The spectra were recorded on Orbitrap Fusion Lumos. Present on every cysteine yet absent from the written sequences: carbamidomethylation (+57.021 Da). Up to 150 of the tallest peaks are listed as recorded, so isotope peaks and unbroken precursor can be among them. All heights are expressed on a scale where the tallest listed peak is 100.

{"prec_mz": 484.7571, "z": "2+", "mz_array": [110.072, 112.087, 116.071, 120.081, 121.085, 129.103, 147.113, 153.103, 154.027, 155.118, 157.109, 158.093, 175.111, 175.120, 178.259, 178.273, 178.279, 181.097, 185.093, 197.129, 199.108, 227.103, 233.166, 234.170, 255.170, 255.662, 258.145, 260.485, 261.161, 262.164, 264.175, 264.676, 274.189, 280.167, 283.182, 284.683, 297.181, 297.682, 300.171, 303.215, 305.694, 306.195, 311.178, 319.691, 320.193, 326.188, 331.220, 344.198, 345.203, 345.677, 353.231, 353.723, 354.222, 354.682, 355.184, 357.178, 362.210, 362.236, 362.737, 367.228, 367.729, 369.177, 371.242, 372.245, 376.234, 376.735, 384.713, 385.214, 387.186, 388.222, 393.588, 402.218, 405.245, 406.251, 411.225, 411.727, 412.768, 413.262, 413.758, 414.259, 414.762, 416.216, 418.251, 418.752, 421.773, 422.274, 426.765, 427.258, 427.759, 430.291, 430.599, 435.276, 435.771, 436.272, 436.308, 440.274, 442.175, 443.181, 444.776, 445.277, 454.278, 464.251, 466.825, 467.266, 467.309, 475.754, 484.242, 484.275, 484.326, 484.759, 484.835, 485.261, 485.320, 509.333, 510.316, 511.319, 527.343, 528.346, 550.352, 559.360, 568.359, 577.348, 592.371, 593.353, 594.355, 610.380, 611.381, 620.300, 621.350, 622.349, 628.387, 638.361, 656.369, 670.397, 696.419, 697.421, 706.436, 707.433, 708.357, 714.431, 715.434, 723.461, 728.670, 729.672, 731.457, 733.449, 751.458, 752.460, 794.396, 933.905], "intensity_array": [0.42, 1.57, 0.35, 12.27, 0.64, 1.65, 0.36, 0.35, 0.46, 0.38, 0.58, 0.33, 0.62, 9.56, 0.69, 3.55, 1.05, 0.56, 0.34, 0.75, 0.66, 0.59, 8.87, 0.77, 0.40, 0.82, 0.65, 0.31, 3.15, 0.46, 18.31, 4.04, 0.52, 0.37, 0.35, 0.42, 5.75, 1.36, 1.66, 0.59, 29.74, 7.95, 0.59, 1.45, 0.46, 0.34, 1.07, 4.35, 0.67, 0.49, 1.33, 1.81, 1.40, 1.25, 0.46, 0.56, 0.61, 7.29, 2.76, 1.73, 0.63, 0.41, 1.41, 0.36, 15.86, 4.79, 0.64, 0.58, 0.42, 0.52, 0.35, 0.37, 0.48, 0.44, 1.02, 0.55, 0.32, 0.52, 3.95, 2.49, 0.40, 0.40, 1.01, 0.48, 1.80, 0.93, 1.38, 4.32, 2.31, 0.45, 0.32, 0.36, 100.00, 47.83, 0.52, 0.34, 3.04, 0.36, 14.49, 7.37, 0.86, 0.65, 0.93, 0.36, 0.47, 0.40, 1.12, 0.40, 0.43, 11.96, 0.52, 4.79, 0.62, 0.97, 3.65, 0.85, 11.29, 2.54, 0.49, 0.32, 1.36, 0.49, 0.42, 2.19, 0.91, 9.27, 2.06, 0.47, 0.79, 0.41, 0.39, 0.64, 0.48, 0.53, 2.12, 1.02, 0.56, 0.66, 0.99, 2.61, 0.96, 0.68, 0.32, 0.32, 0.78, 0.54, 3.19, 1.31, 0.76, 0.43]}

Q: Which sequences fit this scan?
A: FIT[Phospho]PVRR
Chance of being right: 0.99

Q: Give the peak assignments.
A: 435.771 -> precursor-H3PO4 2+, 436.272 -> precursor-H3PO4 2+ isotope, 305.694 -> y(5)-H3PO4 2+, 264.175 -> y(4) 2+, 120.081 -> immonium F, 484.759 -> precursor 2+, 527.343 -> y(4), 175.120 -> y(1), 610.380 -> y(5)-H3PO4, 233.166 -> a(2), 306.195 -> y(5)-H3PO4 2+ isotope, 362.236 -> y(6)-H3PO4 2+, 485.261 -> precursor 2+ isotope, 344.198 -> b(3)-H3PO4, 264.676 -> y(4) 2+ isotope, 510.316 -> y(4)-NH3, 261.161 -> b(2), 442.175 -> b(3), 362.737 -> y(6)-H3PO4 2+ isotope, 528.346 -> y(4) isotope, 696.419 -> b(6)-H3PO4, 611.381 -> y(5)-H3PO4 isotope, 112.087 -> immonium R-NH3, 353.231 -> internal-PVR, 354.682 -> y(5) 2+, 331.220 -> y(2), 411.225 -> y(6) 2+, 697.421 -> b(6)-H3PO4 isotope, 708.357 -> y(5), 509.333 -> y(4)-H2O, 511.319 -> y(4)-NH3 isotope, 255.662 -> y(4)-NH3 2+, 234.170 -> a(2) isotope, 794.396 -> b(6), 197.129 -> internal-PV, 723.461 -> y(6)-H3PO4, 345.203 -> b(3)-H3PO4 isotope, 121.085 -> immonium F isotope, 157.109 -> y(1)-H2O, 411.727 -> y(6) 2+ isotope, 413.262 -> y(3)-NH3, 345.677 -> y(5)-H2O 2+, 262.164 -> b(2) isotope, 355.184 -> y(5) 2+ isotope, 430.291 -> y(3), 475.754 -> precursor-H2O 2+, 402.218 -> y(6)-H2O 2+, 443.181 -> b(3) isotope, 158.093 -> y(1)-NH3